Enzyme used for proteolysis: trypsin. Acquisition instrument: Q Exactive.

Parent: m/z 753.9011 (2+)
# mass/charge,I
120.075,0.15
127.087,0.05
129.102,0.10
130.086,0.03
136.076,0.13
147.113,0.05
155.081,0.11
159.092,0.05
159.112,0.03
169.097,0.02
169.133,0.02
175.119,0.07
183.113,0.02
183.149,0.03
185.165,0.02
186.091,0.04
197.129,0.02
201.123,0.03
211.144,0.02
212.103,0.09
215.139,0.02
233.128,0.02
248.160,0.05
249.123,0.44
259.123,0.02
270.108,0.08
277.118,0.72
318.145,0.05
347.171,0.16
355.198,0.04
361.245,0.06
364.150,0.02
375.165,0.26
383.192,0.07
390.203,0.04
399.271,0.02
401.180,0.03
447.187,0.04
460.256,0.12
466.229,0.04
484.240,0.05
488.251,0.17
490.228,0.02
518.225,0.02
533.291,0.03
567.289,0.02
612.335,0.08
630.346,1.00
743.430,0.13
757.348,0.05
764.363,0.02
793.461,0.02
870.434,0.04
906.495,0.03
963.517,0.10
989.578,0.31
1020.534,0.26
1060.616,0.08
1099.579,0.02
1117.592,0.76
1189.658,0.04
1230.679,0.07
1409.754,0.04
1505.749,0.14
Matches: {"PGYEAPVLLAYSAR": "90%"}
Calculated monoisotopic mass: 1505.7878 Da; Precursor mass error: -0.1 ppm; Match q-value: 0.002; Observed mass: 1505.788 Da; Order not shown by the fragments: P6-V7, A10-A13
Assigned peaks:
* 127.087 = a2
* 136.076 = Y immonium
* 155.081 = b2
* 175.119 = y1
* 318.145 = b3
* 447.187 = b4
* 490.228 = a5
* 518.225 = b5
* 567.289 = y5
* 793.461 = y7
* 989.578 = y9
* 1060.616 = y10
* 1189.658 = y11
* 1409.754 = y13